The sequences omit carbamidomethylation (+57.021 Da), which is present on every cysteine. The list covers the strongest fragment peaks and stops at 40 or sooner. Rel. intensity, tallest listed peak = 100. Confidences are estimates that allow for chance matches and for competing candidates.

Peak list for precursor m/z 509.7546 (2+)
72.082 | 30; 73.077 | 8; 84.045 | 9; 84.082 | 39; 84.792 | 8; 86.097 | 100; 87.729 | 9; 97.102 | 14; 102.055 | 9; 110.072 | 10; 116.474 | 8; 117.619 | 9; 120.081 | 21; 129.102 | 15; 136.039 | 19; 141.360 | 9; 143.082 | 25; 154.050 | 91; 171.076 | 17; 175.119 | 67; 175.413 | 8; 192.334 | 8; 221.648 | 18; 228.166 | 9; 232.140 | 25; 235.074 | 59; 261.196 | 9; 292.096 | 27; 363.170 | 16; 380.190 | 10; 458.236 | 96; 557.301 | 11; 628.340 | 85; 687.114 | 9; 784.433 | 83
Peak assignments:
- 175.119: y1
- 232.140: y2
- 458.236: y4
- 557.301: y5
- 628.340: y6
- 784.433: y8
- 235.074: b2
- 292.096: b3
- 171.076: b2-CH4SO
- 72.082: imm V
- 84.045: imm E-H2O
- 102.055: imm E
ID: SM[+15.9949]GVAVPEGR [near certain]
Modified residues: oxidation on M2
Monoisotopic mass: 1017.4913 Da
Error: +3.3 ppm
Intensity explained: 52%
Bonds covered: 7 of 9
Measured neutral mass: 1017.495 Da
Residues the ladder does not order: S1-M2, P7-E8

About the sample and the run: Enzyme used for proteolysis: trypsin. Recorded on Q Exactive Plus. Charge deconvolution was applied to those fragments whose charge was readable.